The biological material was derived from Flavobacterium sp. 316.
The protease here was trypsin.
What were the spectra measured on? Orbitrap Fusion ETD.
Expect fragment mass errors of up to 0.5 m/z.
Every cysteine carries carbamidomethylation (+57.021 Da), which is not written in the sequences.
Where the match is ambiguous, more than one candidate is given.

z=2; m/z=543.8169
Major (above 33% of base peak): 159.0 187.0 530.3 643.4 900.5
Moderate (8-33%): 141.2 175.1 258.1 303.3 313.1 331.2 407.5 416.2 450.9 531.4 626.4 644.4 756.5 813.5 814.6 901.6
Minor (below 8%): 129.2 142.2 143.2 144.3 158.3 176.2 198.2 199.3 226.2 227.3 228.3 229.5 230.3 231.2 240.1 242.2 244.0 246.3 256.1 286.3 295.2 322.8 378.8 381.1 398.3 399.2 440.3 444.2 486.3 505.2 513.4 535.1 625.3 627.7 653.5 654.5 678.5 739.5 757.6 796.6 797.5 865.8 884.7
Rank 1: DASGIINIKR
Reliability: near certain
Mass error: -0.1 ppm; Intensity explained: 84%; Bonds covered: 9 of 9
Matched peaks:
175.1 y1
303.3 y2
416.2 y3
530.3 y4
643.4 y5
756.5 y6
378.8 y6(2+)
813.5 y7
407.5 y7(2+)
900.5 y8
450.9 y8(2+)
486.3 y9(2+)
187.0 b2
331.2 b4
444.2 b5
286.3 y2-17
398.3 y3-18
399.2 y3-17
513.4 y4-17
626.4 y5-17
739.5 y6-17
256.1 b3-18
313.1 b4-18
159.0 a2
531.4 y4+i
644.4 y5+i
757.6 y6+i
814.6 y7+i
901.6 y8+i